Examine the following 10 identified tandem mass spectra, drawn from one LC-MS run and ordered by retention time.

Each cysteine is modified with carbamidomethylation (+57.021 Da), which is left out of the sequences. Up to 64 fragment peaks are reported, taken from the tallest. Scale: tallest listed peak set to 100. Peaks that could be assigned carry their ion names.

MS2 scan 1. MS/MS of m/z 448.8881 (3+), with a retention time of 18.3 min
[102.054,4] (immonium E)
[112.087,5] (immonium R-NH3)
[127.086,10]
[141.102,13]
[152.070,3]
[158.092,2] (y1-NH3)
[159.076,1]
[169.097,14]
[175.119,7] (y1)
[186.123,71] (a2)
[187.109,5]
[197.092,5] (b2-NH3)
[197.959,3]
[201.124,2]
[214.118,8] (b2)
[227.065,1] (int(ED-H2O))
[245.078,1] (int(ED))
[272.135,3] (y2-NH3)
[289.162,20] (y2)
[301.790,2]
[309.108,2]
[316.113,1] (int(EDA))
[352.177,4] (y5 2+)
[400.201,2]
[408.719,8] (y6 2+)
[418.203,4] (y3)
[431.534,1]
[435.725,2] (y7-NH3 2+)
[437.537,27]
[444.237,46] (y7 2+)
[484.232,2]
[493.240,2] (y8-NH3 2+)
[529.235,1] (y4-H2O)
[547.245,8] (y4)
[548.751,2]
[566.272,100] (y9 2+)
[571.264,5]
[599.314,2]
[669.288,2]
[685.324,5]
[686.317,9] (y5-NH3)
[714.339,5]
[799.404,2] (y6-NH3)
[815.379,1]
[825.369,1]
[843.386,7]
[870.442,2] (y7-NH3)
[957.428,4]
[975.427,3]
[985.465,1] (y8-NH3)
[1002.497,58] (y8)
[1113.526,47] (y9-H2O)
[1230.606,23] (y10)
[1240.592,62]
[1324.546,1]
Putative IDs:
1. NVEDALREENR (99%)
Elemental formula: C53H89N19O22
Calculated mass: 1343.6430 Da
Explained intensity: 71%
Source protein: C3H1-type domain-containing protein (SMACR_07226, A0A8S8ZRD7)

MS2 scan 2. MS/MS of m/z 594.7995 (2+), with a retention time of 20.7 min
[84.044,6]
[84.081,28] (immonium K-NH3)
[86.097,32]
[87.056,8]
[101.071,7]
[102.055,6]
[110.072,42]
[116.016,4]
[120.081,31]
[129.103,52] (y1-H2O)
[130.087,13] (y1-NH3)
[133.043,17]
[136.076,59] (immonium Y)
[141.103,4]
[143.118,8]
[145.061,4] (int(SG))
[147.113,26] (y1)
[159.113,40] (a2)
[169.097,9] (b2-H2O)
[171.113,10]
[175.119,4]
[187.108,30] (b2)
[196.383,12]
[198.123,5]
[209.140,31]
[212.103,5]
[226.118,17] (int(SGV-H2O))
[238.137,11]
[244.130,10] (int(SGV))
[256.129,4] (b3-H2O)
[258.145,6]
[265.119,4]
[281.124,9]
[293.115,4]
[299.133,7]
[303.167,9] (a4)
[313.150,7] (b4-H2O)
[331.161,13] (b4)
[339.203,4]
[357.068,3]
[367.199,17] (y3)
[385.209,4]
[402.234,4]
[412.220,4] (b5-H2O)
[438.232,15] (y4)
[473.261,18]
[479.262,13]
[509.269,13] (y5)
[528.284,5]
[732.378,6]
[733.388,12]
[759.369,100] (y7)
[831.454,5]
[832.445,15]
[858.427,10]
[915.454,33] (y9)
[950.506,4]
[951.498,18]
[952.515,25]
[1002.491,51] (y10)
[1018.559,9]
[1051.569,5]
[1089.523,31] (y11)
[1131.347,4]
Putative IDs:
1. VSSGVYSAAGYK (99%)
Elemental formula: C53H81N13O18
Calculated mass: 1187.5823 Da
Explained intensity: 57%
Source protein: Cytochrome P450 (SMACR_03578, A0A8S9A629)

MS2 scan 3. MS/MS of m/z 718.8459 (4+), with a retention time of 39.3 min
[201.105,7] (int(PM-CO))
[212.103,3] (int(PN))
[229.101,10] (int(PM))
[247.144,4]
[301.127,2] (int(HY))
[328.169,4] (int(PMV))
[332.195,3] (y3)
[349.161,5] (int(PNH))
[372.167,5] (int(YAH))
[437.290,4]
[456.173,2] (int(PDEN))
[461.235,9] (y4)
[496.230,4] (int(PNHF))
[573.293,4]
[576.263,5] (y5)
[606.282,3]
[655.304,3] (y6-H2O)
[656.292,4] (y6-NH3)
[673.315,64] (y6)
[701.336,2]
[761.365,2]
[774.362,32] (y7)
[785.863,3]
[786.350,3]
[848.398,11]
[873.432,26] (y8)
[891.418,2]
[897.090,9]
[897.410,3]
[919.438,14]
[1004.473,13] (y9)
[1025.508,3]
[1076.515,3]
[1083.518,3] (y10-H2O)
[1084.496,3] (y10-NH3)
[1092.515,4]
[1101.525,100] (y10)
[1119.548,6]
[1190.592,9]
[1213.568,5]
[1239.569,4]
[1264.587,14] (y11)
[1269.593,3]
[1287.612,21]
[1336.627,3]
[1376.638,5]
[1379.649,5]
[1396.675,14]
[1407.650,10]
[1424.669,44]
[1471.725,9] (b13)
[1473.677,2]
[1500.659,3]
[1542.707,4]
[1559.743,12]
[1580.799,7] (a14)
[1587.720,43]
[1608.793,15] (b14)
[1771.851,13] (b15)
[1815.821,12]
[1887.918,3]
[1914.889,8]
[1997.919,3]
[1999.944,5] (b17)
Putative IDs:
1. ALPNHFKENSVYAHYPMVTPDENAK (90%)
Elemental formula: C129H190N34O39S
Calculated mass: 2871.3650 Da
Explained intensity: 56%
Source protein: Linoleate diol synthase (SMACR_09193, A0A8S9A3N1)
Probable second peptide in the scan: VFASLASTSPEAEK, charge 2, m/z 718.87; its peaks: 247.144 is b2 | 761.365 is y7 | 848.398 is y8 | 919.438 is y9 | 1119.548 is y11 | 1190.592 is y12

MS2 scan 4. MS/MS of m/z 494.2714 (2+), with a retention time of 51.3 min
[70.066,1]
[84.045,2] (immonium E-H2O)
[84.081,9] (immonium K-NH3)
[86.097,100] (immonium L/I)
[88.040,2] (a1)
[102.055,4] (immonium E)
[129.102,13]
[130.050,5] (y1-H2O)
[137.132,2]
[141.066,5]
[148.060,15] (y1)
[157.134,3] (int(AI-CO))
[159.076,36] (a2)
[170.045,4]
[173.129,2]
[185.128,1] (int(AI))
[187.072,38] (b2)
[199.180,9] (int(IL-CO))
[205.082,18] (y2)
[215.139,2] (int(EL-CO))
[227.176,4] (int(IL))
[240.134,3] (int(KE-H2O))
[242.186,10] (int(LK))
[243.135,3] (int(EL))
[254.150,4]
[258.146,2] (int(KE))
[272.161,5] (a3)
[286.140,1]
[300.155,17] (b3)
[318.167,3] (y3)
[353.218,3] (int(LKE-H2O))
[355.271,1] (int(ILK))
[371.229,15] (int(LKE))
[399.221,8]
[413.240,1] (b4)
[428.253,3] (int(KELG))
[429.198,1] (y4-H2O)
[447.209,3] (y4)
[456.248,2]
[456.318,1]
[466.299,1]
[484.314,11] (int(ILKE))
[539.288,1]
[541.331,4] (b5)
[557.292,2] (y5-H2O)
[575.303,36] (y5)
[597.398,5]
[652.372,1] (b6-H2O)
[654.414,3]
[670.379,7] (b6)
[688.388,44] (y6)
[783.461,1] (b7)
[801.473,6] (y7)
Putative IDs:
1. DAILKELGE (99%)
Elemental formula: C43H74N10O16
Calculated mass: 986.5284 Da
Explained intensity: 89%
Source protein: Glutathione peroxidase (SMACR_06594, A0A8S8ZXK0)

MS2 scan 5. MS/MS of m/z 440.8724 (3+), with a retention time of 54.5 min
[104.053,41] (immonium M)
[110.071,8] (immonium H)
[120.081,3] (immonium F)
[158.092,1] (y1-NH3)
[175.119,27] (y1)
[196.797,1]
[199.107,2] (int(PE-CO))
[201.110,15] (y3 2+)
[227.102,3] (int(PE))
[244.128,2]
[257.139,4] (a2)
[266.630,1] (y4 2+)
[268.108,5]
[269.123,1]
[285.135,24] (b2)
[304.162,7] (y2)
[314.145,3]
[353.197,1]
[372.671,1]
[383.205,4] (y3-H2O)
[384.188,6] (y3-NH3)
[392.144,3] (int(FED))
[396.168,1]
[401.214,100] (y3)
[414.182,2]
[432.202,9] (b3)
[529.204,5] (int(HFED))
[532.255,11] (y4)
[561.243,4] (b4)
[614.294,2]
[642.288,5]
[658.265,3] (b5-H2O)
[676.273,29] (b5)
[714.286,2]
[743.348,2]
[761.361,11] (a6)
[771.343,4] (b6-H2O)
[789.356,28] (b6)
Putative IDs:
1. FHFEDLMPER (99%)
Elemental formula: C60H85N15O17S
Calculated mass: 1319.5969 Da
Explained intensity: 93%
Source protein: Methylthioribose-1-phosphate isomerase (MRI1, A0A8S9A081)

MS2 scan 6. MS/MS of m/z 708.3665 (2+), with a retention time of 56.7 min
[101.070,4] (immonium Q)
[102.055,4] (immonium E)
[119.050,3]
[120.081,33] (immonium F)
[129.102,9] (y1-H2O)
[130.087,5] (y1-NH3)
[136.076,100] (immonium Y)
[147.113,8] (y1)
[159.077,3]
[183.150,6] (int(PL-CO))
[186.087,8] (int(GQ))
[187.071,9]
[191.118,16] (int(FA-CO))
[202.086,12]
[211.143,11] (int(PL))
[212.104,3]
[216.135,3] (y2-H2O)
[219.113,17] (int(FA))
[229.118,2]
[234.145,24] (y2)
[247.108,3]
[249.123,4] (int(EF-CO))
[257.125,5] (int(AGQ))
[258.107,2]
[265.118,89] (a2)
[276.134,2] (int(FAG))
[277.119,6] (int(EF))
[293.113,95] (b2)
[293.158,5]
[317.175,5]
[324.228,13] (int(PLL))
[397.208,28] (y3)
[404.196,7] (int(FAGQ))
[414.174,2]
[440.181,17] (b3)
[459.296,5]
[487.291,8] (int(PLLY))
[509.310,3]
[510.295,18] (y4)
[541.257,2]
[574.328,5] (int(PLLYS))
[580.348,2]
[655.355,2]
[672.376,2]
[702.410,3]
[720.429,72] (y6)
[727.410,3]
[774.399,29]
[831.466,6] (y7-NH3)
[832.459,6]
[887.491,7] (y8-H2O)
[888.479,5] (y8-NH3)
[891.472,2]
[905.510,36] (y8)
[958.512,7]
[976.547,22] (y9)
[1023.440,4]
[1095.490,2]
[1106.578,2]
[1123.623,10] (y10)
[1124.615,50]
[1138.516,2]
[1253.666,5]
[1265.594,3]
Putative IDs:
1. YEFAGQPLLYSK (99%)
Elemental formula: C68H98N14O19
Calculated mass: 1414.7133 Da
Explained intensity: 79%
Source protein: Programmed cell death protein 2 C-terminal domain-containing protein (SMACR_06052, A0A8S8ZML0)

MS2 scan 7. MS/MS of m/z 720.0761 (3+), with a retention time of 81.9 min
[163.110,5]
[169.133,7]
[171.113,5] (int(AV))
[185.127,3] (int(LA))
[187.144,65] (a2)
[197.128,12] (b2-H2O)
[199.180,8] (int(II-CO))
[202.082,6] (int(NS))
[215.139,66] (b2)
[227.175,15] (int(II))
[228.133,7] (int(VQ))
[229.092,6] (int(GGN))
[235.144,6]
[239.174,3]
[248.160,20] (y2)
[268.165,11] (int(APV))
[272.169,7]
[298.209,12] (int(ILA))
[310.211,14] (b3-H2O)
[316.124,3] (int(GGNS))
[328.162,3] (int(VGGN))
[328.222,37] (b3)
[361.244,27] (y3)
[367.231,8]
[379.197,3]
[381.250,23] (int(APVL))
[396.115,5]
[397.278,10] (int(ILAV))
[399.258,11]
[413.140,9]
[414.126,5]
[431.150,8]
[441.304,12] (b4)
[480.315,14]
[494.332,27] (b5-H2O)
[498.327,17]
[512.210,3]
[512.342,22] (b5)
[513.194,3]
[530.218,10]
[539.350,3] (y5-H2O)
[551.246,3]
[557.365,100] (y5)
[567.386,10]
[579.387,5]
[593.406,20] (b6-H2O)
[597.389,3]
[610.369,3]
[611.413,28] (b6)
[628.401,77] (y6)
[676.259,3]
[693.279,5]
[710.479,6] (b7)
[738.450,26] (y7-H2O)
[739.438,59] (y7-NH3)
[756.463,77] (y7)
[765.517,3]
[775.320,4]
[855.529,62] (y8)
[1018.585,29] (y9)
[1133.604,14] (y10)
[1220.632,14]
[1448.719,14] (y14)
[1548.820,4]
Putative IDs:
1. TIILAVVGGNSDYVQAPVLTK (99%)
Elemental formula: C98H164N24O30
Calculated mass: 2157.2045 Da
Explained intensity: 84%
Source protein: Uncharacterized protein (SMACR_01469, A0A8S8ZTA1)

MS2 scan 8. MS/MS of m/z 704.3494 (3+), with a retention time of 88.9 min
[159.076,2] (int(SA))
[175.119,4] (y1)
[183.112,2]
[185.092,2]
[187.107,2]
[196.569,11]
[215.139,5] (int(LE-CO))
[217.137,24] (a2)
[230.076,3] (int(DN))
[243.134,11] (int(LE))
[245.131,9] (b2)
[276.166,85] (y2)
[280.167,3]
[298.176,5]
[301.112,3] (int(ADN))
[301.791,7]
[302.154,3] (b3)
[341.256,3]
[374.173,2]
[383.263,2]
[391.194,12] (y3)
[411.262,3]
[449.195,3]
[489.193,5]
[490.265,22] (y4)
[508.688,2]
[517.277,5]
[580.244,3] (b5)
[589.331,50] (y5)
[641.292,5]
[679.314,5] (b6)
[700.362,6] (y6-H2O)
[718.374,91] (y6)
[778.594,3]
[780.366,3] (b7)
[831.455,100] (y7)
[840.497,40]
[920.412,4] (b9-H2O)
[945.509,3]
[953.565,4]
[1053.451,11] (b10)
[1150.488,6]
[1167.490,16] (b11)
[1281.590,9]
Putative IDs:
1. MLGYDVTSADNILEVVDTR (99%)
Elemental formula: C90H147N23O33S
Calculated mass: 2110.0252 Da
Explained intensity: 79%
Source protein: Gfd2/YDR514C-like C-terminal domain-containing protein (SMACR_00163, A0A8S8ZIT2)

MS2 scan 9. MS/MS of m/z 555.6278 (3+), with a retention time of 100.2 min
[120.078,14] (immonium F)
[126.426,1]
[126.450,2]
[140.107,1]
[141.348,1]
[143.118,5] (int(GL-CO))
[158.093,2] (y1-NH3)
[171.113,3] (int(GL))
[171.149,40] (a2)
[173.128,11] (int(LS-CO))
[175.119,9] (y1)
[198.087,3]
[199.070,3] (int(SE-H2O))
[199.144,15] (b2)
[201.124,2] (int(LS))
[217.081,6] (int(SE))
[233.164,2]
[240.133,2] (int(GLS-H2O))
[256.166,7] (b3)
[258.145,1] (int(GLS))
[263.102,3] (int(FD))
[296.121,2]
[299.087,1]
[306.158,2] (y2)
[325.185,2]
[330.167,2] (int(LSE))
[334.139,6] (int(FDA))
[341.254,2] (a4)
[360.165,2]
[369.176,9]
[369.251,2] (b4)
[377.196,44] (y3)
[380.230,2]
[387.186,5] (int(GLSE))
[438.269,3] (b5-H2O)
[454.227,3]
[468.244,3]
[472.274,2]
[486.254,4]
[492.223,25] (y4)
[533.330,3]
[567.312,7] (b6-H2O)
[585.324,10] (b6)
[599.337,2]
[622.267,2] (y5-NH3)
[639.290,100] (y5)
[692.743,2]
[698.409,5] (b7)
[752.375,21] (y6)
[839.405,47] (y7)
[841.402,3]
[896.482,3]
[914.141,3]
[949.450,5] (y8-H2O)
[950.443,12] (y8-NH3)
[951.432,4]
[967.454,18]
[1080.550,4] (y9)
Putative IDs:
1. VVGLSEIQSIFDAMR (99%)
Elemental formula: C73H121N19O23S
Calculated mass: 1663.8603 Da
Explained intensity: 85%
Source protein: alcohol dehydrogenase (SMACR_05994, A0A8S8ZUQ5)

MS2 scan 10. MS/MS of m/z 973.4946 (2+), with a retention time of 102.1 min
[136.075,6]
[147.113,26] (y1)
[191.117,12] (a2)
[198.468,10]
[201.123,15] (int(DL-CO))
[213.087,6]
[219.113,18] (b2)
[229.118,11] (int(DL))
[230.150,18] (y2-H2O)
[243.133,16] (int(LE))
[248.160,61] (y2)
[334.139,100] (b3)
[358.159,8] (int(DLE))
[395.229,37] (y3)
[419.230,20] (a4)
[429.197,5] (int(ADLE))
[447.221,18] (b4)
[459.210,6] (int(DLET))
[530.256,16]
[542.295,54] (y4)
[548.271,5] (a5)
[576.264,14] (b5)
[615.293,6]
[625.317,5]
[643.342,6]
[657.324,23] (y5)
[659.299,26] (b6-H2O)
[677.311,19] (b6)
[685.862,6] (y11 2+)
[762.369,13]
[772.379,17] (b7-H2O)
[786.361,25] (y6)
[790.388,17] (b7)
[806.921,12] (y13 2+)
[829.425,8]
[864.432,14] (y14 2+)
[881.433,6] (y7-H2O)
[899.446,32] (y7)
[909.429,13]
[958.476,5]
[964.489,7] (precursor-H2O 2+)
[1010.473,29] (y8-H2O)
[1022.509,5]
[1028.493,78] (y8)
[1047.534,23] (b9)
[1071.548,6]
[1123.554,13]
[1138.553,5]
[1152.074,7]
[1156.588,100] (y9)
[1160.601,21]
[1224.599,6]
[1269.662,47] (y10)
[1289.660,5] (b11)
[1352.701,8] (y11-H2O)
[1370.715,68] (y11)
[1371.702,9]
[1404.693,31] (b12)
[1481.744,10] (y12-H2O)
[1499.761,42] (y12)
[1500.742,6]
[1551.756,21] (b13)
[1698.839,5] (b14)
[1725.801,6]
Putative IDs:
1. FADLETLKEIEDFFTK (99%)
Elemental formula: C91H136N18O29
Calculated mass: 1944.9721 Da
Explained intensity: 86%
Source protein: Leukotriene A-4 hydrolase homolog (SMACR_09169, A0A8S9A0X3)

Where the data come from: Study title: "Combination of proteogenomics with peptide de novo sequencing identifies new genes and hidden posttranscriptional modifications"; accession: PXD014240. The sample was obtained from Sordaria macrospora. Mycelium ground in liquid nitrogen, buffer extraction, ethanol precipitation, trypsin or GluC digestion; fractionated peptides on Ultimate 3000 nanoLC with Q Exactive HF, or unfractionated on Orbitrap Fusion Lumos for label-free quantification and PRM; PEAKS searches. Recorded for this sample: strain: R19027 (wild type); genotype: wild type; genome: PRJNA391581; material: mycelium; time: 7 days; medium: BMM liquid medium; method: trypsin digestion, pH 8. Enzymatic digestion was performed using trypsin.